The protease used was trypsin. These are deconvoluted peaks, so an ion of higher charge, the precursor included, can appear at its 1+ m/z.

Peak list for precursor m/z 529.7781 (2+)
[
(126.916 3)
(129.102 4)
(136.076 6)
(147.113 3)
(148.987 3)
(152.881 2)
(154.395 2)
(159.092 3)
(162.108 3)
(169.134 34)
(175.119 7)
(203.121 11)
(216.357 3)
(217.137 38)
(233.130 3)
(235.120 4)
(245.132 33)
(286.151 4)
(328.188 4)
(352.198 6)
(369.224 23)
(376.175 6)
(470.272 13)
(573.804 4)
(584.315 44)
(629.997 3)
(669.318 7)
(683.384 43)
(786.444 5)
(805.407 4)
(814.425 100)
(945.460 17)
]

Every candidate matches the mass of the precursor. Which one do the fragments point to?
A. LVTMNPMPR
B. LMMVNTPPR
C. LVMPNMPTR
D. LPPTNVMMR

It is B, LMMVNTPPR. Series b and y, matched ions: 2 for A, 9 for B, 2 for C and 2 for D.

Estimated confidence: near certain
Peak identities:
175.119,y1
369.224,y3
470.272,y4
584.315,y5
683.384,y6
814.425,y7
945.460,y8
245.132,b2
376.175,b3
352.198,y3-NH3
217.137,a2